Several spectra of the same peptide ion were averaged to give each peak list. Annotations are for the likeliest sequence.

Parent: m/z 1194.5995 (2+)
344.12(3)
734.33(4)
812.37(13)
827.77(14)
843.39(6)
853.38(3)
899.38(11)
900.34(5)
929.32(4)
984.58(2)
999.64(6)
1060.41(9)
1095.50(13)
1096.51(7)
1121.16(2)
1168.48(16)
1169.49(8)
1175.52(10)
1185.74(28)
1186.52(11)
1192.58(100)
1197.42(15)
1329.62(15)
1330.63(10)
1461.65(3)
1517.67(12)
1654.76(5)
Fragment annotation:
812.37: y6
899.38: y7 +S
1095.50: y9 +PV
1192.58: y10 +P
1329.62: y11 +H
1517.67: y13 +GM
1654.76: y14 +H
827.77: y14 2+
999.64: y17 2+ +TLE
1121.16: y20 2+ +TAA
734.33: b7
344.12: y2-NH3
1175.52: y10-NH3
853.38: b8-H2O
843.39: a8
1168.48: a11
1461.65: a14
1185.74: prec-H2O 2+
1096.51: y9 isotope
1330.63: y11 isotope
Possible peptides:
- FTAATLEHGMHPPVSPKPEWR, 90%
Formula: C109H162N30O29S | Theoretical neutral mass: 2387.1845 Da | Share of listed intensity explained: 84% | Backbone bonds with an ion: 9 of 20 | Protein match: Phosphoenolpyruvate carboxylase 1 (PEP1, P04711) | Order taken from the database: T2-A4, T5-E7, G9-M10, P13-V14, P16-R21

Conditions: Organism of origin: Zea mays. Note that fragmentation was by HCD. Fragment masses are of low resolution, good to about 0.5 m/z.